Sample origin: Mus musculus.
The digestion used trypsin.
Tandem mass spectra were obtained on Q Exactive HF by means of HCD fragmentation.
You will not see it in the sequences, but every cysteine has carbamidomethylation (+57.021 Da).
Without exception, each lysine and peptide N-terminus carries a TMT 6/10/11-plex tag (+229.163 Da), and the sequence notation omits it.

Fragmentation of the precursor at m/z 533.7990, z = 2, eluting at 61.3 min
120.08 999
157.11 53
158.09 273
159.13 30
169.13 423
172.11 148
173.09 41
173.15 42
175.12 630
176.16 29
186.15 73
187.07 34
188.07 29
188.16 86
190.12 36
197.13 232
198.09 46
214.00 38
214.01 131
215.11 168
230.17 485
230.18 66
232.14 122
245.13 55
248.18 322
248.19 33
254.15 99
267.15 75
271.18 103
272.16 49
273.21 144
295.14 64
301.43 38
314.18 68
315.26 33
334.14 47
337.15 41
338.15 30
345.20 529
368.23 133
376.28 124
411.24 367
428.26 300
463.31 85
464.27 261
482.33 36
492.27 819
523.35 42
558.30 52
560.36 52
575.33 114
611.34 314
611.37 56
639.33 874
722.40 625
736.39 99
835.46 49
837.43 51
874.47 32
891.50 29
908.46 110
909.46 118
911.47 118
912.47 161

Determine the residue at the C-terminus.
Arginine (R).

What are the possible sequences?
  DFFPVGR (0.99)

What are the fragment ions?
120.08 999 Imm-F
157.11 53 y1-H2O
158.09 273 y1-NH3
159.13 30 n/a
169.13 423 internal PV-CO
172.11 148 n/a
173.09 41 n/a
173.15 42 n/a
175.12 630 y1
176.16 29 n/a
186.15 73 n/a
187.07 34 n/a
188.07 29 n/a
188.16 86 n/a
190.12 36 n/a
197.13 232 internal PV
198.09 46 n/a
214.00 38 n/a
214.01 131 n/a
215.11 168 y2-NH3
230.17 485 intact tag
230.18 66 n/a
232.14 122 y2
245.13 55 internal FP
248.18 322 n/a
248.19 33 n/a
254.15 99 internal PVG
267.15 75 internal FF-CO
271.18 103 n/a
272.16 49 n/a
273.21 144 n/a
295.14 64 internal FF
301.43 38 n/a
314.18 68 y3-NH3
315.26 33 n/a
334.14 47 n/a
337.15 41 n/a
338.15 30 n/a
345.20 529 b1
368.23 133 n/a
376.28 124 n/a
411.24 367 y4-NH3
428.26 300 y4
463.31 85 n/a
464.27 261 a2
482.33 36 n/a
492.27 819 b2
523.35 42 n/a
558.30 52 y5-NH3
560.36 52 n/a
575.33 114 y5
611.34 314 a3
611.37 56 n/a
639.33 874 b3
722.40 625 y6
736.39 99 b4
835.46 49 b5
837.43 51 n/a
874.47 32 b6-H2O
891.50 29 n/a
908.46 110 n/a
909.46 118 n/a
911.47 118 n/a
912.47 161 n/a

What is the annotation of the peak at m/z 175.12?
The ion y1 accounts for m/z 175.12: the last residue (R), charge 1+.

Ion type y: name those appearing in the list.
y1, y2, y4, y5 and y6.

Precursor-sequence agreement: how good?
A theoretical m/z of 533.7978 puts the error at +2.3 ppm.